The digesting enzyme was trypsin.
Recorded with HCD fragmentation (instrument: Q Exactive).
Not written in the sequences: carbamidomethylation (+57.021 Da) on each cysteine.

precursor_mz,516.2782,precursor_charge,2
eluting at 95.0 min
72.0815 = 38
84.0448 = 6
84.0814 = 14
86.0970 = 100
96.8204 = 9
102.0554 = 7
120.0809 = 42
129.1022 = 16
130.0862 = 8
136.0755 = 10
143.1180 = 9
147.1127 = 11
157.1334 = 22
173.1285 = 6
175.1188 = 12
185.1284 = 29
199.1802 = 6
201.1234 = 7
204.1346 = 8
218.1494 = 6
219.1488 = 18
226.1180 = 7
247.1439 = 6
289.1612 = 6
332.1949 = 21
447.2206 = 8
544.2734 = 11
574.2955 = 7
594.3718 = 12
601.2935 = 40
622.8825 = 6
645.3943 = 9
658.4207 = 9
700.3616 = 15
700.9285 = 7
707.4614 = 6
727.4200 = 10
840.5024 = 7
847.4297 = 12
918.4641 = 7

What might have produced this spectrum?
* IAFVGPN(deam)GAGK (95%)

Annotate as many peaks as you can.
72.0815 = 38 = Imm-V
84.0448 = 6 = ?
84.0814 = 14 = Imm-K-NH3
86.0970 = 100 = Imm-L/I
96.8204 = 9 = ?
102.0554 = 7 = ?
120.0809 = 42 = Imm-F
129.1022 = 16 = y1-H2O
130.0862 = 8 = y1-NH3
136.0755 = 10 = ?
143.1180 = 9 = ?
147.1127 = 11 = y1
157.1334 = 22 = a2
173.1285 = 6 = ?
175.1188 = 12 = ?
185.1284 = 29 = b2
199.1802 = 6 = ?
201.1234 = 7 = ?
204.1346 = 8 = y2
218.1494 = 6 = ?
219.1488 = 18 = internal FV-CO
226.1180 = 7 = ?
247.1439 = 6 = internal FV
289.1612 = 6 = ?
332.1949 = 21 = b3
447.2206 = 8 = y5
544.2734 = 11 = y6
574.2955 = 7 = ?
594.3718 = 12 = ?
601.2935 = 40 = y7
622.8825 = 6 = ?
645.3943 = 9 = ?
658.4207 = 9 = ?
700.3616 = 15 = b7
700.9285 = 7 = ?
707.4614 = 6 = ?
727.4200 = 10 = ?
840.5024 = 7 = ?
847.4297 = 12 = y9
918.4641 = 7 = y10

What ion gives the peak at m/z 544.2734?
What appears at m/z 544.2734 is y6, namely the last 6 residues (PNGAGK), charge 1+.

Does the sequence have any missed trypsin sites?
No missed sites.

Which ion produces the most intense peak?
m/z 86.0970: Imm-L/I, the immonium ion of leucine or isoleucine.